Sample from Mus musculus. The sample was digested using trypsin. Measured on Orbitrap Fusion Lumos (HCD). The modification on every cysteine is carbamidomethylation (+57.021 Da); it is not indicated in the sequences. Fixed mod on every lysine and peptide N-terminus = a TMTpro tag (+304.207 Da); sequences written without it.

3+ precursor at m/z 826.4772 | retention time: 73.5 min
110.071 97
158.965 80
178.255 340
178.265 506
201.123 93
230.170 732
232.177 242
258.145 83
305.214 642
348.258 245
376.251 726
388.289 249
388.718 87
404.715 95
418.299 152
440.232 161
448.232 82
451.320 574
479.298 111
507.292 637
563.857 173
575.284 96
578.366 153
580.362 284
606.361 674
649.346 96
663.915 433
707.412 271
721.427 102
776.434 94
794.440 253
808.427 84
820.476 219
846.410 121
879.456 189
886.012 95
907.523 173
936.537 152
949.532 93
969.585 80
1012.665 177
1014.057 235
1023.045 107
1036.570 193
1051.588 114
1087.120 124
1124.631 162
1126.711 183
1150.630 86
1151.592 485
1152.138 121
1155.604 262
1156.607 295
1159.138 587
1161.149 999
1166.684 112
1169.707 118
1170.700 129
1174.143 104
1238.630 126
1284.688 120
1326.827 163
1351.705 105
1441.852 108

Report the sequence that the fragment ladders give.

In neutral form, the 3+ precursor at m/z 826.4772 has a mass of 2476.410 Da.

y series (read from the C-terminus; start 19.018, water plus a proton):
y1 451.320: +432.302 = K(+304.21)
y2 580.362: +129.042 = E
y3 1012.665: +432.303 = K(+304.21)
y4 1126.711: +114.046 = N
y6 1326.827: +200.116 = maybe L/I + S, or T + V; order not shown
y7 1441.852: +115.025 = D
From the last y ion up to MH+: 1035.57 = a stretch that the mass alone does not identify

b-ion ladder, read starting at the N-terminus, from a single proton (1.007):
b1 376.251: +375.244 = A with the terminal +304.21
b2 507.292: +131.041 = M
b3 606.361: +99.069 = V
b4 707.412: +101.051 = T
b5 794.440: +87.028 = S
b6 907.523: +113.083 = L/I
b7 1036.570: +129.047 = E
b8 1151.592: +115.022 = D
b9 1238.630: +87.038 = S
b10 1351.705: +113.075 = L/I

It matches AMVTSLEDSLNKEK, which is 2476.403 Da by calculation. Caveat: nothing in these steps tells L from I.

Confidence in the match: confident
Assigned peaks:
451.320	y1
580.362	y2
1012.665	y3
1126.711	y4
563.857	y4²⁺
1326.827	y6
663.915	y6²⁺
1441.852	y7
721.427	y7²⁺
886.012	y10²⁺
936.537	y11²⁺
1051.588	y13²⁺
376.251	b1
507.292	b2
606.361	b3
707.412	b4
794.440	b5
907.523	b6
1036.570	b7
1151.592	b8
1238.630	b9
1351.705	b10
949.532	b12²⁺
1014.057	b13²⁺
776.434	b5-H2O
348.258	a1
479.298	a2
578.366	a3
820.476	p-H2O³⁺
201.123	int VT
305.214	intact tag